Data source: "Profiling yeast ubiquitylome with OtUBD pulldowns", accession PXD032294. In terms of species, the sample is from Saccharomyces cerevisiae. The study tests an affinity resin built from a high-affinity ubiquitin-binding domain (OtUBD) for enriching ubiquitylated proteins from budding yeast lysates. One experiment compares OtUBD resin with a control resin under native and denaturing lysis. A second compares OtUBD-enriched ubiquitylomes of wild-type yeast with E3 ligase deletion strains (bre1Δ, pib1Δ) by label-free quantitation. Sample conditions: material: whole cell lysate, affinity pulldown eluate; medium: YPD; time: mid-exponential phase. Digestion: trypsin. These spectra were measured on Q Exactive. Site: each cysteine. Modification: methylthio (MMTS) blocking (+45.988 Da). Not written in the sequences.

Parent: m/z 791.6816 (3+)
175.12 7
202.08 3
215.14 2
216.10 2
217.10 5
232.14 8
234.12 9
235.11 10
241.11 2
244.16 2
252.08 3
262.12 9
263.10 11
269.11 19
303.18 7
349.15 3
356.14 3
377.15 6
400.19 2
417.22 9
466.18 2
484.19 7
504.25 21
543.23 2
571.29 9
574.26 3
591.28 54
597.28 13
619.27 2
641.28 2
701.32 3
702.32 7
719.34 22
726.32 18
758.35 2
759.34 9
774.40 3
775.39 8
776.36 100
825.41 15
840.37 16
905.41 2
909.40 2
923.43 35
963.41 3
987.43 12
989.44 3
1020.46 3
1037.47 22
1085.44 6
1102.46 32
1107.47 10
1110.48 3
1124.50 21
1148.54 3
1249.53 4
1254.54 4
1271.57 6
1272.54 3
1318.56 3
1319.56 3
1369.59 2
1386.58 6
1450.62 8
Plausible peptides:
  MHSQLENFDFSNFGQSSNAGR | 99%
Monoisotopic mass: 2372.0240 Da; Precursor error: -0.4 ppm; Cleavages seen: 19 of 20; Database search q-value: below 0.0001; Source protein: AP-3 complex subunit delta (APL5, Q08951); Position in protein: 835-855; Order taken from the database: M1-H2
Annotation: {"776.36": "y(8)", "591.28": "y(6)", "923.43": "y(9)", "1102.46": "b(9)", "719.34": "y(7)", "1037.47": "y(10)", "1124.50": "y(11)", "504.25": "y(5)", "269.11": "b(2)", "726.32": "b(6)", "840.37": "b(7)", "597.28": "b(5)", "987.43": "b(8)", "263.10": "internal FD", "235.11": "internal FS", "1107.47": "y(11)-NH3", "262.12": "internal NF", "234.12": "internal NF-CO", "417.22": "y(4)", "759.34": "y(8)-NH3", "232.14": "y(2)", "303.18": "y(3)", "175.12": "y(1)", "484.19": "b(4)", "702.32": "y(7)-NH3", "1271.57": "y(12)", "377.15": "internal NFD", "217.10": "internal FS-H2O", "1254.54": "y(12)-NH3", "1249.53": "b(10)", "202.08": "internal SN", "574.26": "y(6)-NH3", "356.14": "b(3)", "349.15": "internal FSN", "701.32": "y(7)-H2O", "466.18": "b(4)-H2O", "216.10": "internal SQ", "400.19": "y(4)-NH3", "758.35": "y(8)-H2O", "241.11": "a(2)"}